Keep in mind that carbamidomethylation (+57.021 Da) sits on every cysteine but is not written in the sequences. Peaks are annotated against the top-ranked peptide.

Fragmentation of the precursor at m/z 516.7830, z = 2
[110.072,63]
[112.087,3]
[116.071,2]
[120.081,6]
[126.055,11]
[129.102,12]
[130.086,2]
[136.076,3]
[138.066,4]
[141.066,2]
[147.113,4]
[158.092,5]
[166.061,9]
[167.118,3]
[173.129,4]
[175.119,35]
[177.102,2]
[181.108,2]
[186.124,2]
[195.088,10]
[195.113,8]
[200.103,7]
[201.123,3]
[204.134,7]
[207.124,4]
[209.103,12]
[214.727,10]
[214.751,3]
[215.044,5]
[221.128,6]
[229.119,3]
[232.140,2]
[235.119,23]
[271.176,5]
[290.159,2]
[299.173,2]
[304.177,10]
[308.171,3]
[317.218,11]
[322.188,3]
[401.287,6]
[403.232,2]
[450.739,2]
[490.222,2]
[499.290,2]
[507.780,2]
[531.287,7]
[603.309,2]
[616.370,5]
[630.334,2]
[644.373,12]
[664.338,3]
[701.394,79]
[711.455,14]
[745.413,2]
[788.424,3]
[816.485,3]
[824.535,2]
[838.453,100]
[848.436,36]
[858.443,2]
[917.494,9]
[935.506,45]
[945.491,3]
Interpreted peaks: 175.119 (y1); 403.232 (y3); 531.287 (y4); 644.373 (y5); 701.394 (y6); 838.453 (y7); 935.506 (y8); 195.113 (b2); 630.334 (b6); 858.443 (b8); 158.092 (y1-NH3); 917.494 (y8-H2O); 177.102 (b2-H2O); 167.118 (a2); 304.177 (a3); 507.780 (precursor-H2O++); 195.088 (internal HG); 201.123 (internal VE-CO); 207.124 (internal PH-CO); 229.119 (internal VE); 235.119 (internal PH); 299.173 (internal GIQ); 308.171 (internal HGI); 110.072 (imm(H)); 112.087 (imm(R-NH3))
Possible identities:
1. PPHGIQVER | 99%
PTMs: none; Elemental formula: C45H73N15O13; Matched intensity: 67%; Bond coverage: 7 of 8; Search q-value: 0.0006; Stretches of unproven order: V7-E8

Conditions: The sample analysed here came from Brachypodium distachyon. The study looks for proteins that interact with the Brachypodium distachyon Regulator of Stress and Flowering protein (BdRFS) in healthy leaf tissue. An N-terminally His-SUMO-tagged BdRFS, truncated by its first 45 residues to make it soluble, was used as bait for co-immunoprecipitation, and the eluted proteins were identified by LC-MS/MS. Sample details: material: leaf; health: healthy; extract: co-immunoprecipitation eluate, in-gel trypsin digest. Proteins were cut into peptides with trypsin. Instrument | Q Exactive HF. The software merged each recognised isotope cluster into one peak at charge 1.